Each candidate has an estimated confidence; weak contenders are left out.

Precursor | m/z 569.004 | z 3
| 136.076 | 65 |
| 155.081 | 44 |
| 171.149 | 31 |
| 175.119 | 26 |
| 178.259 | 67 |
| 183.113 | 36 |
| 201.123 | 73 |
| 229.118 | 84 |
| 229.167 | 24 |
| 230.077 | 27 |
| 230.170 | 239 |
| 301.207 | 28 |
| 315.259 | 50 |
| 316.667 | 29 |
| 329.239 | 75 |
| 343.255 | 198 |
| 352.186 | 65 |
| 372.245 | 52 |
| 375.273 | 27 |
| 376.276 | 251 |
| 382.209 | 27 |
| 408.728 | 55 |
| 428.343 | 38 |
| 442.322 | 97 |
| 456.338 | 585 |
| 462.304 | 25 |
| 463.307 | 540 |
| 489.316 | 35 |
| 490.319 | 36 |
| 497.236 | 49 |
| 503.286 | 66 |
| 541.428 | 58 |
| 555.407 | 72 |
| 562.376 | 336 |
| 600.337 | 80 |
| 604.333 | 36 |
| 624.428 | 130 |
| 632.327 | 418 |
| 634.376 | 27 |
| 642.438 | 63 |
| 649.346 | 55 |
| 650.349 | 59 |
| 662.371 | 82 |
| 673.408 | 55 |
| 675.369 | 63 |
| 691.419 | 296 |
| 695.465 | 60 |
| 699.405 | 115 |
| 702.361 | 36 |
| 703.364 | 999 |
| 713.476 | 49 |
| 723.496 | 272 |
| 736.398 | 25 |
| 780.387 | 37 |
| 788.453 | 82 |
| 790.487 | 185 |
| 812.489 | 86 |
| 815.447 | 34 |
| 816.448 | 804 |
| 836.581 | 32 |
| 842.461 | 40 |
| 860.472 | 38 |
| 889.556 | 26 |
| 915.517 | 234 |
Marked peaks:
int VE-CO 201.123
int VE 229.118
whole tag 230.170
b1 301.207
b2 372.245
y1 376.276
y2 463.307
b3 503.286
y3 562.376
a4 604.333
b4 632.327
y4-H2O 673.408
a5 675.369
y4 691.419
b5 703.364
a6 788.453
y5 790.487
b6 816.448
y6 889.556
b7 915.517
Possible identities: {"(+229.16)-AAMEALVVEVSK(+229.16)": "high"}
Mods: a TMT 6/10/11-plex tag on the N-terminus and a TMT 6/10/11-plex tag on K12 | Elemental formula: C70[13C]8H135N15[15N]2O22S | Backbone bonds with an ion: 11 of 11 | Precursor neutral mass: 1703.990 Da

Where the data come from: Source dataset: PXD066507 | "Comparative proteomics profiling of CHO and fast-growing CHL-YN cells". The analysed material came from Cricetulus griseus. Sample conditions: tmt channels: CHO-K1-IgG cells, CHL-YN-IgG cells, lung tissue (triplicates); fraction: 12. Peptides were generated by digestion with trypsin. Note that the data were acquired on Orbitrap Fusion Lumos with HCD fragmentation.